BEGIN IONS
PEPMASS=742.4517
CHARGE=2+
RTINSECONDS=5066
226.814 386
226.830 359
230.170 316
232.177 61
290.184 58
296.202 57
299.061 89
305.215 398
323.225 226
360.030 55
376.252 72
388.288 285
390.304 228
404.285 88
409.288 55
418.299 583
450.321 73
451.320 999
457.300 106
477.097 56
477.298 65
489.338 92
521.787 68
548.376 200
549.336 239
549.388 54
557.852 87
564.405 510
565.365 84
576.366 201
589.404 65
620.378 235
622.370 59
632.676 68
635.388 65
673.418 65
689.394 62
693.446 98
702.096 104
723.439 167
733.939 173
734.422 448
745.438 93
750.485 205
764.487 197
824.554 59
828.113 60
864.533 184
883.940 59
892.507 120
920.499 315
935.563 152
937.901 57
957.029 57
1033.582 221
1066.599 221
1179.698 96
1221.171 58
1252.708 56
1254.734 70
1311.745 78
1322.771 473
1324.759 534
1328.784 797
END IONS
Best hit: [TMTpro]-LMANWLK[TMTpro]
Match confidence: 0.99
Other contenders: none in contention
Mods: a TMTpro tag on the N-terminus and a TMTpro tag on K7
Elemental formula: C57[13C]14H116N12[15N]4O15S
Calculated monoisotopic mass: 1482.8878 Da
Bond coverage: 6 of 6
Neutral mass: 1482.889 Da
Matched peaks: 305.215 tag ion, 390.304 a1, 418.299 b1, 451.320 y1, 549.336 b2, 564.405 y2, 620.378 b3, 733.939 prec-NH3 2+, 734.422 b4, 750.485 y3, 864.533 y4, 892.507 a5, 920.499 b5, 935.563 y5, 1033.582 b6, 1066.599 y6

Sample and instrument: The digestion used trypsin. The instrument in this experiment was Orbitrap Fusion Lumos.